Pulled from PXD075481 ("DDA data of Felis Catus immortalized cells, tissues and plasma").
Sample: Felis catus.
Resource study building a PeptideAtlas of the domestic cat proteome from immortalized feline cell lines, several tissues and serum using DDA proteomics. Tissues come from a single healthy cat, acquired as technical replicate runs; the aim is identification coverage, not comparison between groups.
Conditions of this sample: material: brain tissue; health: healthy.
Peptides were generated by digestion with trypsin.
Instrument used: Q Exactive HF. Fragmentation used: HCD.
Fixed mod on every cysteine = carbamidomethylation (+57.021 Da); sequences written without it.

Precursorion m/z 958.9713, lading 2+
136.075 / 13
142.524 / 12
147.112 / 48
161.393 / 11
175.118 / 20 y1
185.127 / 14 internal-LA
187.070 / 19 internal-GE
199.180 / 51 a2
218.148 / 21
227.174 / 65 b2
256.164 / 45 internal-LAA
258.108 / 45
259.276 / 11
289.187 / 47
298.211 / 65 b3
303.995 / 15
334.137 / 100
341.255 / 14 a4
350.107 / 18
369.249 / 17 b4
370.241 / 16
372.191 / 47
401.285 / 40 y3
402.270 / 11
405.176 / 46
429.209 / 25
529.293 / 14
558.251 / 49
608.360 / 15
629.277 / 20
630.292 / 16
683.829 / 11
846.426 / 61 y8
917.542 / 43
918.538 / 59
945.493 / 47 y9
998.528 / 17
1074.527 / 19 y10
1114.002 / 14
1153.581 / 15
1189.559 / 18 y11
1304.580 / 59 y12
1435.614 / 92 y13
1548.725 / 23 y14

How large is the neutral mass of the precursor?
1915.928 Da; that is (m/z − 1.00728) times 2.

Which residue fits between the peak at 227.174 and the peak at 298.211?
The two peaks differ by 71.037; this matches alanine (A), residue mass 71.037.

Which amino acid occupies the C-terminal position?
That is arginine (R).

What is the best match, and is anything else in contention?
  LLAALMDDEVGSGEDLLR - 90%

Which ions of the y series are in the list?
y1, y3, y8, y9, y10, y11, y12, y13 and y14.

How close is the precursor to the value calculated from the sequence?
theoretical_mz=958.9853; error=-14.6 ppm.